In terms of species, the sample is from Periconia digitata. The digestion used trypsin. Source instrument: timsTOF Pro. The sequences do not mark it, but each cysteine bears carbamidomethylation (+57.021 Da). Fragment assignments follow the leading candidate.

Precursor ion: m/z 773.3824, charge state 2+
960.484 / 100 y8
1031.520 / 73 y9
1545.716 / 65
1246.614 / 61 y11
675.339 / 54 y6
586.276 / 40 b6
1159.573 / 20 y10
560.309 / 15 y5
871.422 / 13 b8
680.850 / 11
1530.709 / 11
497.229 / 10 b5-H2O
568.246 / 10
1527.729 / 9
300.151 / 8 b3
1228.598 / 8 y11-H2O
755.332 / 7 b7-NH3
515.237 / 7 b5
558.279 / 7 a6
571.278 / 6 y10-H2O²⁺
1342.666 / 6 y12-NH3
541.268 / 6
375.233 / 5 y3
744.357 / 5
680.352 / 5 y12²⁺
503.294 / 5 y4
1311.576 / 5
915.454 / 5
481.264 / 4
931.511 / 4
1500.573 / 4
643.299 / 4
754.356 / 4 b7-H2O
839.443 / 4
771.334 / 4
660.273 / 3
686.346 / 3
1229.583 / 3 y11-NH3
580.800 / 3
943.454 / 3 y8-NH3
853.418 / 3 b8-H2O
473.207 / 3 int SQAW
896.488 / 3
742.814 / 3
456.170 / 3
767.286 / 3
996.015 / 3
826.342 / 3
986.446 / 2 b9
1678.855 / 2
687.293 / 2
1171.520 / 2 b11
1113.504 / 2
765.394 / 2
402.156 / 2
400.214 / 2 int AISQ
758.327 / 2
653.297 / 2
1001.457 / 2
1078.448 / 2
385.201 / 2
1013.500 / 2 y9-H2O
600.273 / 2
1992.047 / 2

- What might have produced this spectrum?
    DAISQAWVDGQSLR 0.99

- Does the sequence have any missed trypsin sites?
  Missed cleavages: none.

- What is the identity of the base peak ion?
  That peak, m/z 960.484, is y8: the last 8 residues (WVDGQSLR), charge 1+.

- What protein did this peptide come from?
  2-methylcitrate dehydratase (PDIGIT_LOCUS12293, A0A9W4UQH8), residues 259 to 272.

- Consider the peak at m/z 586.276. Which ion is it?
  m/z: 586.276 | Ion: b6 | Description: the first 6 residues (DAISQA), charge 1+